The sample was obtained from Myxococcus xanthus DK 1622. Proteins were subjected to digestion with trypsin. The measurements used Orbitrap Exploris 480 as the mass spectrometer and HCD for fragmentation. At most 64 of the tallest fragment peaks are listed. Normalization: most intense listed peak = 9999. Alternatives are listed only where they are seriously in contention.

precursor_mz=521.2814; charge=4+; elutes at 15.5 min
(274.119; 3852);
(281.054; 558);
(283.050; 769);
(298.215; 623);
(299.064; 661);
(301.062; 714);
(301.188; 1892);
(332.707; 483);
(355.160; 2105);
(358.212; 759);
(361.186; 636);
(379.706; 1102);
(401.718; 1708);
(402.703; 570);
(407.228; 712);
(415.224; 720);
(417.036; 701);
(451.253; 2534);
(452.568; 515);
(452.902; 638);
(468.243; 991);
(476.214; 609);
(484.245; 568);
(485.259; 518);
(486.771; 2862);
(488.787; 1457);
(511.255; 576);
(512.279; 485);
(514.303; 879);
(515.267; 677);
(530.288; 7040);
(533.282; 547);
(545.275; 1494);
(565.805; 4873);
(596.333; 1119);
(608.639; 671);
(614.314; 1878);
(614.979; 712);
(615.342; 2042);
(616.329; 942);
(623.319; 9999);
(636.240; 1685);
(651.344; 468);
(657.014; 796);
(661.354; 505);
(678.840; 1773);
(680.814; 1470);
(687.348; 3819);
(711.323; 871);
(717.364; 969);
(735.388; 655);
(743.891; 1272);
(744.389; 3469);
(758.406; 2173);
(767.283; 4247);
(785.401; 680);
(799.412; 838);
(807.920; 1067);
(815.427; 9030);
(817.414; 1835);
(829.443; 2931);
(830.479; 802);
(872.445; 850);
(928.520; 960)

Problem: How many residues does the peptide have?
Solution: Residues: 19.

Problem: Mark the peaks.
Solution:
401.718 y7²⁺
451.253 y8²⁺
486.771 y9²⁺
530.288 y10²⁺
565.805 y11²⁺
623.319 y12²⁺
687.348 y13²⁺
743.891 y14²⁺
807.920 y15²⁺
872.445 y16²⁺
614.314 y17³⁺
657.014 y18³⁺
512.279 b9²⁺
515.267 y4-NH3
785.401 y7-NH3
678.840 y13-NH3²⁺
799.412 y15-NH3²⁺
468.243 b8-NH3²⁺
355.160 int(PEQ)

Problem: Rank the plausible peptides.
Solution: IKPEQLQDASAVAAQSNRR
Conf.: 99%
Probable second peptide in the scan: LLAETGVNPK [z=2] - b3 298.215, y3 358.212, y5 514.303, y7 744.389, y8 815.427